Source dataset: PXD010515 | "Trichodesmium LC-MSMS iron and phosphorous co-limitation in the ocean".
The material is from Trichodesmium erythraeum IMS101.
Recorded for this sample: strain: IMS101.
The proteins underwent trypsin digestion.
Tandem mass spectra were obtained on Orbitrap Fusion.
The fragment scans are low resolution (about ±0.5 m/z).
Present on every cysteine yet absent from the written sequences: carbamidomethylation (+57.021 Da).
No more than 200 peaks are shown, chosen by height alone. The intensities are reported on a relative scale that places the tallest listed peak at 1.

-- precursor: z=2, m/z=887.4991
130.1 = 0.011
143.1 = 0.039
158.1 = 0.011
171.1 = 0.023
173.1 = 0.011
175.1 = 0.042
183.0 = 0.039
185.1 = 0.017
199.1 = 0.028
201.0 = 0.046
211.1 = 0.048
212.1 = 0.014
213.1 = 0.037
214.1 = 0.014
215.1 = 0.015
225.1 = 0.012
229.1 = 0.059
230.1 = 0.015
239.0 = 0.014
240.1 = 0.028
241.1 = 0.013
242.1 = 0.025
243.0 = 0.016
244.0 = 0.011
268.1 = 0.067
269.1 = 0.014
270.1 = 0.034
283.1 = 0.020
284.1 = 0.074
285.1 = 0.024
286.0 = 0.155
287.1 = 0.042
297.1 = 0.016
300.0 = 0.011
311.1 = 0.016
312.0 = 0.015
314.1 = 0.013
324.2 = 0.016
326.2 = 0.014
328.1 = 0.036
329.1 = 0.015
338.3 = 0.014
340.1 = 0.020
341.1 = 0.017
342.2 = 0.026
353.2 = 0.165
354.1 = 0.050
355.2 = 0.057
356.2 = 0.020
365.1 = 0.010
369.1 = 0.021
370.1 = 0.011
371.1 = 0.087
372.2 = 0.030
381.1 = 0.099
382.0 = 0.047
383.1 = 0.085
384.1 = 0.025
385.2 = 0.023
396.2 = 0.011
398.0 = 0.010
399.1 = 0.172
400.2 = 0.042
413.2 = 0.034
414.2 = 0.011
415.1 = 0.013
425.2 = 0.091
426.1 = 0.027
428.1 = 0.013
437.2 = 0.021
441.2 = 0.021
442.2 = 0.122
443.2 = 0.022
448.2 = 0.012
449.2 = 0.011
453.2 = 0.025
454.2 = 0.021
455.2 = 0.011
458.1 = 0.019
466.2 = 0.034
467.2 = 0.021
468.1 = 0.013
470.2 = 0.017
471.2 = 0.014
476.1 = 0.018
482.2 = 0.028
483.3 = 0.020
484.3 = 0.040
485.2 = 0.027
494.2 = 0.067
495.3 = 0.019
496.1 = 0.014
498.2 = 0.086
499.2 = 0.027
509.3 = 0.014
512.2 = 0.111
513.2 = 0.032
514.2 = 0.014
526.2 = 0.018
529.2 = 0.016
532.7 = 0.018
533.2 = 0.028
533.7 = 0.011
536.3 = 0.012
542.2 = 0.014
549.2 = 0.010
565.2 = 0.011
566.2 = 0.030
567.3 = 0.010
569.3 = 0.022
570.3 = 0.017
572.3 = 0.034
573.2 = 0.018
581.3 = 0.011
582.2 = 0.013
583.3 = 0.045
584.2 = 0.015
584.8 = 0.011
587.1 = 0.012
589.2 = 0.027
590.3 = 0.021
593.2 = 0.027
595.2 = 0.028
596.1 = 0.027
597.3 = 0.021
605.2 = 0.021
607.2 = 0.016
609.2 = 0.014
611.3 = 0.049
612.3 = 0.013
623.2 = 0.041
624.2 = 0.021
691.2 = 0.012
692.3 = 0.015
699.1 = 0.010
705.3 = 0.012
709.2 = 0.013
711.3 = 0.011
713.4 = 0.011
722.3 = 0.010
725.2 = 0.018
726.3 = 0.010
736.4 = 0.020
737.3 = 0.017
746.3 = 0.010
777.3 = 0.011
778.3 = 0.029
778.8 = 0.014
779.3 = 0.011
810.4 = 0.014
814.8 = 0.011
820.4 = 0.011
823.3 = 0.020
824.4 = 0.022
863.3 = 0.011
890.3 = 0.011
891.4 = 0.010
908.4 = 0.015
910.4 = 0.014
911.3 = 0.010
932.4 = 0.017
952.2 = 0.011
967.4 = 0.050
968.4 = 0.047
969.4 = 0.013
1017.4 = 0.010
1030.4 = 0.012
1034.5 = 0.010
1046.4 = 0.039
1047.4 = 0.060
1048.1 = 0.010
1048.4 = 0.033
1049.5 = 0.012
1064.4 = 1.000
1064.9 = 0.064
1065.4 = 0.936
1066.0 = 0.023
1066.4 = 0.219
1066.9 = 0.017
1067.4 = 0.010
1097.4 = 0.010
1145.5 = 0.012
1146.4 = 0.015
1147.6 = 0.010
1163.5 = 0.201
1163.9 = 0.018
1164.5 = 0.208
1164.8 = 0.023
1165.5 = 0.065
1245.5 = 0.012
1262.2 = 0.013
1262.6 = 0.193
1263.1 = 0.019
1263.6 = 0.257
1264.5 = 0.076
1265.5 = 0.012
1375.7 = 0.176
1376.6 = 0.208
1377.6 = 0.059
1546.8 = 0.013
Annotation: 175.1: y(1), 201.0: a(2), 211.1: b(2)-H2O, 229.1: b(2), 268.1: b(3)-H2O, 270.1: y(2)-H2O, 286.0: b(3), 328.1: y(3)-NH3, 371.1: a(4), 381.1: b(4)-H2O, 399.1: b(4), 400.2: b(4) isotope, 425.2: y(4)-NH3, 426.1: y(4)-NH3 isotope, 442.2: y(4), 443.2: y(4) isotope, 494.2: b(5)-H2O, 495.3: b(5)-H2O isotope, 512.2: b(5), 513.2: b(5) isotope, 572.3: y(5)-NH3, 583.3: a(6), 589.2: y(5), 593.2: b(6)-H2O, 611.3: b(6), 612.3: b(6) isotope, 823.3: y(7), 967.4: y(9), 1046.4: y(10)-H2O, 1047.4: y(10)-NH3, 1064.4: y(10), 1163.5: y(11), 1262.6: y(12), 1375.7: y(13)
First choice: EVGIIVVPGSSFFPGLR
Probability correct: 0.99
Other contenders: none
Theoretical neutral mass: 1772.9825 Da | Explained intensity: 39% | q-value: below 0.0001 | Protein: Aminotransferase (Tery_3688, Q10YC5) | Residues: 369-385 | Species: Trichodesmium erythraeum | Order taken from the database: E1-V2, G9-S10, S11-F12, P14-L16